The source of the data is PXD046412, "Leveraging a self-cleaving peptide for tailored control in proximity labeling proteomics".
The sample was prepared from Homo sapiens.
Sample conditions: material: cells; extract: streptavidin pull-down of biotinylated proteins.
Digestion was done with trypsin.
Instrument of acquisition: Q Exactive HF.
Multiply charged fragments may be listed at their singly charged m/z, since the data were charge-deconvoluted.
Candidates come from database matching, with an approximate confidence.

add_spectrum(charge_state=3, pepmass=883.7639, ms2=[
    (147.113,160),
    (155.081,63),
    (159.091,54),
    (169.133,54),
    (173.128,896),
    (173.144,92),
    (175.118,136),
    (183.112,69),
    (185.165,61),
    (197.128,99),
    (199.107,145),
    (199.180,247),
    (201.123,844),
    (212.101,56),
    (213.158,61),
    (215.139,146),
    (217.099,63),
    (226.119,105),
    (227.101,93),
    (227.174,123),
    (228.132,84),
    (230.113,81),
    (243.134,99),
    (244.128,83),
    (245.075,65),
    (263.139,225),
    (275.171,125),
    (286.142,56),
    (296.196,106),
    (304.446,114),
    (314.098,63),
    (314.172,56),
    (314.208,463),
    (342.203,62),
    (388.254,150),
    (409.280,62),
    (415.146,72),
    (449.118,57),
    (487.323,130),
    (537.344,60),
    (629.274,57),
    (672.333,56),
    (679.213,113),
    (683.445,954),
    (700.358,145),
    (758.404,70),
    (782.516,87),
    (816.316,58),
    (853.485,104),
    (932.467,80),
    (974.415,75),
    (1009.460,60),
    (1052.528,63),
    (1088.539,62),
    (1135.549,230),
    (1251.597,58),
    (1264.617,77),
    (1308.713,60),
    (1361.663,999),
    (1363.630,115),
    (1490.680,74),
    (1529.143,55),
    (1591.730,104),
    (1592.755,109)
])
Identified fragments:
* 147.113 = y1
* 275.171 = y3
* 388.254 = y4
* 487.323 = y5
* 683.445 = y7
* 782.516 = y8
* 1135.549 = y10
* 1264.617 = y11
* 1361.663 = y12
* 1490.680 = y13
* 1591.730 = y14
* 201.123 = b2
* 314.208 = b3
* 758.404 = b7
* 672.333 = y12-H2O^2+
* 183.112 = b2-H2O
* 296.196 = b3-H2O
* 409.280 = b4-H2O
* 173.128 = a2
* 169.133 = internal VP-CO
* 185.165 = internal VL-CO
* 197.128 = internal VP
* 199.107 = internal EP-CO
* 199.180 = internal IL-CO
* 212.101 = internal TQ-H2O
* 213.158 = internal VL
* 227.101 = internal EP
* 227.174 = internal IL
* 230.113 = internal TQ
* 245.075 = internal DE
* 342.203 = internal LID
* 449.118 = internal PEC[Cysteinyl]
ID: SILIDESTQATEPEC[Cysteinyl]MVPVVLGAK, probability 85%
Molecular formula: C112H189N27O40S3; Calculated mass: 2648.2747 Da; Precursor mass error: -1.8 ppm; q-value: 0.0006; From protein: Regulator of nonsense transcripts 1 (UPF1, Q92900); Residues the ladder does not order: S1-I2, I4-S7, T8-A10, C15-M16, P18-V19, G22-A23